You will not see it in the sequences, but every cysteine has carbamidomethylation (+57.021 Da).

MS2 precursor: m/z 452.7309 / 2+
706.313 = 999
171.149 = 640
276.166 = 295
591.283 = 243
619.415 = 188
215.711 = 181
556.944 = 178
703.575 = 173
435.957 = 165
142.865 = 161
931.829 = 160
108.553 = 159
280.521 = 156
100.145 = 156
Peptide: VVDWETR, 0.95
Calculated monoisotopic mass: 903.4450 Da; Matched intensity: 56%; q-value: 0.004; Observed mass: 903.447 Da
Fragment ions: [(171.15, "a2"), (276.17, "y2"), (591.28, "y4"), (706.31, "y5")]

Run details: Experimental condition: organism: Escherichia phage; strain: phi345; material: CsCl-purified phage particles; shiga toxin gene: stx2a present. Peptides were produced with trypsin as the protease. Mass spectrometer: Orbitrap Fusion Lumos. Fragmentation method: HCD.